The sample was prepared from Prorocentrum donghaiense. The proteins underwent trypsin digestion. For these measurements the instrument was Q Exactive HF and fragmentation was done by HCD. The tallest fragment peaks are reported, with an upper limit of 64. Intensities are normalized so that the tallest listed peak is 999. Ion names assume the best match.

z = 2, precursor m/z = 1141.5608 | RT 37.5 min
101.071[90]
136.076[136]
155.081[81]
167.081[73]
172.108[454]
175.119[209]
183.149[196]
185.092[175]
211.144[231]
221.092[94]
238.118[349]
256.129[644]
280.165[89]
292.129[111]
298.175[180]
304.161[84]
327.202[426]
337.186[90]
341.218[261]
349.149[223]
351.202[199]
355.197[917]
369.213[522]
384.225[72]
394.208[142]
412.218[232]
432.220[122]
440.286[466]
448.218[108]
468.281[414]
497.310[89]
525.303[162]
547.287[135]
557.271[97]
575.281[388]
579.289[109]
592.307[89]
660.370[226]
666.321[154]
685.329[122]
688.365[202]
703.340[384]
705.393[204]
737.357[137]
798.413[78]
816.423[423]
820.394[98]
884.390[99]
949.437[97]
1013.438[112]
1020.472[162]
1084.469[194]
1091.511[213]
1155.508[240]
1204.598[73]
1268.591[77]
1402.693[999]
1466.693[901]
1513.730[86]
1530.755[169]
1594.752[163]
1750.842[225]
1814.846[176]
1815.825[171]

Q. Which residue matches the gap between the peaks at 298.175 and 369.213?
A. The observed gap, 71.038, agrees with the residue mass of alanine (A), 71.037.

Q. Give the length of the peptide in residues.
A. Residues: 21.

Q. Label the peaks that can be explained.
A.
  175.119 y1 +R
  304.161 y2 +E
  432.220 y3 +Q
  579.289 y4 +F
  666.321 y5 +S
  737.357 y6 +A
  1084.469 y9 +SEM
  1155.508 y10 +A
  1268.591 y11 +L
  685.329 y12^2 +T
  1466.693 y13 +P
  1594.752 y14 +Q
  1814.846 y16 +GY
  211.144 b2 +IP
  298.175 b3 +S
  369.213 b4 +A
  468.281 b5 +V
  525.303 b6 +G
  688.365 b7 +Y
  816.423 b8 +Q
  280.165 b3-H2O
  351.202 b4-H2O
  798.413 b8-H2O
  183.149 a2
  341.218 a4
  440.286 a5
  497.310 a6
  660.370 a7
  238.118 int PSA-H2O
  256.129 int PSA
  349.149 int GYQ
  355.197 int PSAV
  412.218 int PSAVG
  448.218 int VGYQ
  575.281 int PSAVGY
  101.071 imm Q
  136.076 imm Y

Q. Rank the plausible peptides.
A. IPSAVGYQPTLASEMASFQER (very high, 99%)

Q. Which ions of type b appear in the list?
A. b2, b3, b4, b5, b6, b7 and b8.

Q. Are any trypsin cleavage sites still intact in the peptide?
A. It has none.

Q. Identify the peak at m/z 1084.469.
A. m/z 1084.469, ion y9, the last 9 residues (SEMASFQER), charge 1+.